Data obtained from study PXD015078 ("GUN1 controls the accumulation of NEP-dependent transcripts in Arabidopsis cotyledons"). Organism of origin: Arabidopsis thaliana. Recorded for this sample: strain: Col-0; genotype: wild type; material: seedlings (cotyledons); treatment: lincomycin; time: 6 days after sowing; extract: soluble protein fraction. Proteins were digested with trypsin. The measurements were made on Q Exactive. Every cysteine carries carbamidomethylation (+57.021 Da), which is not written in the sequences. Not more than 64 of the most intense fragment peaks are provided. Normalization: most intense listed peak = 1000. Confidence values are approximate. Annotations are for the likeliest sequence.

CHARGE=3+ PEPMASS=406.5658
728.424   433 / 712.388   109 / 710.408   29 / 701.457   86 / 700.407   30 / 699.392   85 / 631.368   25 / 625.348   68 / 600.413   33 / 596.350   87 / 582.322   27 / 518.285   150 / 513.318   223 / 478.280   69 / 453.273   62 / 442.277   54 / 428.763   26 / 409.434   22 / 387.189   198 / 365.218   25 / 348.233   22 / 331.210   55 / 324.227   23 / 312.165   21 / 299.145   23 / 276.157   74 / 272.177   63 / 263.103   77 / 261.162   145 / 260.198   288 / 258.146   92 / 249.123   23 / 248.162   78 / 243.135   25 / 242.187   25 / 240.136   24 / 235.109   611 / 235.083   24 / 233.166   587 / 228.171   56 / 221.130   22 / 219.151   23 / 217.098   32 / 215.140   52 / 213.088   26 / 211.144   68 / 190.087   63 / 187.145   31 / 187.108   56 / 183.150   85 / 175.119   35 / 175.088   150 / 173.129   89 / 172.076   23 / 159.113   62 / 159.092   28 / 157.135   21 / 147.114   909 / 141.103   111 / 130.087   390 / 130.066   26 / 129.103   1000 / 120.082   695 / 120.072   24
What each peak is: 147.114 [y1], 276.157 [y2], 518.285 [y4], 631.368 [y5], 728.424 [y6], 428.763 [y7^2+], 263.103 [b2], 700.407 [b6], 129.103 [y1-H2O], 130.087 [y1-NH3], 258.146 [y2-H2O], 387.189 [y3-H2O], 710.408 [y6-H2O], 235.109 [a2], 183.150 [int(PL-CO)], 211.144 [int(PL)], 215.140 [int(LE-CO)], 228.171 [int(VK)], 243.135 [int(LE)], 453.273 [int(PLLE)], 120.082 [immonium F]
First choice: DFVKPLLEEK [0.99]
Modified residues: none; Elemental formula: C57H92N12O17; Precursor mass error: +4.3 ppm; Share of listed intensity explained: 62%; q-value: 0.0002; Order taken from the database: D1-F2, L7-E8